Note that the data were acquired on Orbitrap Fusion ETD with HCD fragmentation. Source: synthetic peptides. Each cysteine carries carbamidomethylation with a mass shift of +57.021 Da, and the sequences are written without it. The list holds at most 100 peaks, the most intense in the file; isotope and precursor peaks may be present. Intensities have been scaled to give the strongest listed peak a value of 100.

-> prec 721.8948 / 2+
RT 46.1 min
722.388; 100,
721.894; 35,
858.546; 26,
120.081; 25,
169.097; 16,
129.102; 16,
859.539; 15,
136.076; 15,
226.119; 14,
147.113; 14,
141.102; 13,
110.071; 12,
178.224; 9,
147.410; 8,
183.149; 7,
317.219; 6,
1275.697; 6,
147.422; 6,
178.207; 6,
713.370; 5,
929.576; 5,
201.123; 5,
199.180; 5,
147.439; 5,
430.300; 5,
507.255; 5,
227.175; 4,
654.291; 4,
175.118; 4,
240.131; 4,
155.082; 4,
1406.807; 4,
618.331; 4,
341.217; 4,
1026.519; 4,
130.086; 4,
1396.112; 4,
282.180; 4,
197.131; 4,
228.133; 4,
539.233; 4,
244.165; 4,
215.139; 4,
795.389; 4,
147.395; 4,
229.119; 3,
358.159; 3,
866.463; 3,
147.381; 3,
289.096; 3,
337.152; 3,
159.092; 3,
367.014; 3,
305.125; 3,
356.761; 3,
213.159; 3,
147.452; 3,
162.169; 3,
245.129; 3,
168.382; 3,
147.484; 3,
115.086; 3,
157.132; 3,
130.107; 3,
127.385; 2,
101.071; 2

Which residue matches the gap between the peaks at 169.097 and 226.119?
The spacing of 57.022 matches glycine (G), whose residue mass is 57.021.

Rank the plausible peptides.
PAGCQAPIAFLGLK
Probability correct: 99%

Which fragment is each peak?
101.071 [Q immonium], 120.081 [F immonium], 129.102 [y1-H2O], 130.086 [y1-NH3], 130.107 [y1-H2O isotope], 141.102 [a2], 147.113 [y1], 169.097 [b2], 226.119 [b3], 282.180 [int(API)], 289.096 [int(AGC)], 317.219 [y3], 430.300 [y4], 713.370 [precursor-NH3++], 721.894 [precursor++], 795.389 [b8], 858.546 [y8], 859.539 [y8 isotope], 929.576 [y9]

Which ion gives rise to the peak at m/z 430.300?
The signal at m/z 430.300 corresponds to y4, namely the last 4 residues (LGLK), charge 1+.

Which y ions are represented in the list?
y1, y3, y4, y8 and y9.